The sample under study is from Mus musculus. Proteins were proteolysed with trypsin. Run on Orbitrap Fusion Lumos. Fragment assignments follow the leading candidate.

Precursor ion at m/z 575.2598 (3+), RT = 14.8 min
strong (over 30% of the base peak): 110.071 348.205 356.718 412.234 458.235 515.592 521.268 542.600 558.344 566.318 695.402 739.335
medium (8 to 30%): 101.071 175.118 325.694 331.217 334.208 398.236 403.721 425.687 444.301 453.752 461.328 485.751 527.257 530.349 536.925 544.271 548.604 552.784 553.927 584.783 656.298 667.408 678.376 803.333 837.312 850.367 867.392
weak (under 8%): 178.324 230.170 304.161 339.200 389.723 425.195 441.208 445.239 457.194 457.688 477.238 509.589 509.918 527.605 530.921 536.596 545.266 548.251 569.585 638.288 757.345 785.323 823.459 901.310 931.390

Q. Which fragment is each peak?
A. 175.118 y1 +R, 304.161 y2 +E, 458.235 y4 +PG, 901.310 y7 +M[+15.9949]ES[+79.9663], 331.217 b1 +[+229.1629]-T, 444.301 b2 +I, 558.344 b3 +N, 695.402 b4 +H, 348.205 b4++, 823.459 b5 +Q, 412.234 b5++, 485.751 b6++ +M[+15.9949], 441.208 y4-NH3, 527.257 y5-H3PO4, 656.298 y6-H3PO4, 803.333 y7-H3PO4, 837.312 y7-CH4SO, 931.390 y8-H3PO4, 678.376 b4-NH3, 339.200 b4-H2O++, 403.721 b5-NH3++, 477.238 b6-NH3++, 584.783 b8-H3PO4++, 530.349 a3, 667.408 a4, 542.600 prec-H3PO4+++, 553.927 prec-CH4SO+++, 569.585 prec-NH3+++, 101.071 imm Q, 110.071 imm H, 230.170 whole tag

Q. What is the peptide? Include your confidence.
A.
  [+229.1629]-TINHQM[+15.9949]ES[+79.9663]PGER: confident

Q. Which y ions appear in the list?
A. y1, y2, y4 and y7.